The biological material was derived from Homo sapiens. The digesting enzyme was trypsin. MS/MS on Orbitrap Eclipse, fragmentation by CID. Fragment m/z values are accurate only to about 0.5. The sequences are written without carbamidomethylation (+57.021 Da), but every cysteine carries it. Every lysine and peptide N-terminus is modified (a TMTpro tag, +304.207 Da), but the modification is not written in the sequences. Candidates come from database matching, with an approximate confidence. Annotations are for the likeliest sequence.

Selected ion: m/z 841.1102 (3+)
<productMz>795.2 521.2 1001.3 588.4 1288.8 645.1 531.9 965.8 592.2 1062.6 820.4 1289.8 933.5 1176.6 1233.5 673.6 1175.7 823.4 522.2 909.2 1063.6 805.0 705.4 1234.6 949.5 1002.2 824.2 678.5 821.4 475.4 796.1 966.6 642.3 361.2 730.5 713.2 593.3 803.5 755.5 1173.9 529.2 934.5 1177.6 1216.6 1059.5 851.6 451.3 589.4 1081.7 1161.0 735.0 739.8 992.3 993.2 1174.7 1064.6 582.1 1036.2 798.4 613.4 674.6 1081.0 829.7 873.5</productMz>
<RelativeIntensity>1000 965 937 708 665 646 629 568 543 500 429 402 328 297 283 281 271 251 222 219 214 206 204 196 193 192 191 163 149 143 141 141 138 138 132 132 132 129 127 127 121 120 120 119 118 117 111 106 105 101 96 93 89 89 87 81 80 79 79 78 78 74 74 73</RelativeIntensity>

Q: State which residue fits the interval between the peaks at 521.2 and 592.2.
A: Difference 71.0, in line with alanine (A) (residue mass 71.0).

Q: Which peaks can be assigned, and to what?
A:
* 795.2 = b12(2+)
* 521.2 = y4
* 1001.3 = b16(2+)
* 588.4 = b8(2+) or y10(2+)
* 1288.8 = b9
* 645.1 = b9(2+)
* 531.9 = y9(2+) or b7(2+)
* 965.8 = b15(2+) or y17(2+)
* 592.2 = y5
* 1062.6 = b7 or y9
* 820.4 = y7
* 1289.8 = b9+i
* 933.5 = y8
* 1176.6 = y10
* 1233.5 = y11
* 673.6 = b10(2+) or y12(2+)
* 1175.7 = b8
* 522.2 = y4+i
* 909.2 = b14(2+)
* 705.4 = y6
* 1234.6 = y11+i
* 949.5 = b6
* 821.4 = y7+i
* 361.2 = y3
* 730.5 = y13(2+) or b11(2+)
* 593.3 = y5+i
* 934.5 = y8+i
* 1177.6 = y10+i
* 1059.5 = y19(2+)
* 851.6 = b13(2+)
* 992.3 = b16-18(2+)
* 1081.0 = b17(2+)

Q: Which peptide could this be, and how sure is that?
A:
1) VTSEDLILIGNELDLACGER (confidence 0.99)

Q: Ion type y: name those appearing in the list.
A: y3, y4, y5, y6, y7, y8, y10, y11 and y19.

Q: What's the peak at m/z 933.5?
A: The peak at m/z 933.5 belongs to y8, i.e. the last 8 residues (LDLACGER), charge 1+.